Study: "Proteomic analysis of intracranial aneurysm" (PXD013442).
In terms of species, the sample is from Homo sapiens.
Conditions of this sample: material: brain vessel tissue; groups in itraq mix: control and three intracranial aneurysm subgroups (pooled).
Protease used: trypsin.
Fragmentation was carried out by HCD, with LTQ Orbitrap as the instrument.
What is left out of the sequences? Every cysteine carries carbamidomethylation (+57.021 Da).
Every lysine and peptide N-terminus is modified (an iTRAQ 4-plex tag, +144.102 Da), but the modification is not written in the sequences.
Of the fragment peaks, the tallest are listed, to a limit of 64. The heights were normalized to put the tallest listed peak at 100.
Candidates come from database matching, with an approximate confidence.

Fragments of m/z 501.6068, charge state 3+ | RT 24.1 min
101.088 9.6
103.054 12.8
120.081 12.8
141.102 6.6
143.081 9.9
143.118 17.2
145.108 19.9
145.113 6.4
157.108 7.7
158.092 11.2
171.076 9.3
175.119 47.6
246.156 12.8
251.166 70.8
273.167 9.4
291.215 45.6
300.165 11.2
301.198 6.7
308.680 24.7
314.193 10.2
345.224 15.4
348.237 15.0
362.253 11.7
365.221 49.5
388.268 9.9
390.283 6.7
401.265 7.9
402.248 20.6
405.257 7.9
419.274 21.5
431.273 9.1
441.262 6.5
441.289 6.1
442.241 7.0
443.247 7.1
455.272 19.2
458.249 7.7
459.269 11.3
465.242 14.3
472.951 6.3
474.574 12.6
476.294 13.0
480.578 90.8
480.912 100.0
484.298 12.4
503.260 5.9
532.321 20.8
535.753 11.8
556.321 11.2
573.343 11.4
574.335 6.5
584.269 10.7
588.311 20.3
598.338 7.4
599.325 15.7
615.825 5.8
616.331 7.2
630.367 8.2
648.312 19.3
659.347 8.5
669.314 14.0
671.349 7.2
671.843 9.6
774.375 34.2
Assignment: QSVEADIN(+0.98)GLRR
Match probability: 0.99
Competing matches: n/a
PTMs: deamidation on N8
Monoisotopic mass: 1501.7971 Da
Precursor mass error: +1.0 ppm
Bond coverage: 8 of 11
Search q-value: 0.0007
Observed mass: 1501.799 Da
Order taken from the database: S2-V3, G9-R11
Matched peaks: {"175.119": "y1", "251.166": "y4(2+)", "308.680": "y5(2+)", "365.221": "y6(2+)", "458.249": "y8(2+)", "615.825": "y11(2+)", "273.167": "b1", "459.269": "b3", "588.311": "b4", "659.347": "b5", "774.375": "b6", "157.108": "y1-H2O", "158.092": "y1-NH3", "314.193": "y2-NH3", "484.298": "y4-NH3", "599.325": "y5-NH3", "300.165": "y5-NH3(2+)", "442.241": "b3-NH3", "431.273": "a3", "145.108": "tag ion", "616.331": "y11(2+) isotope"}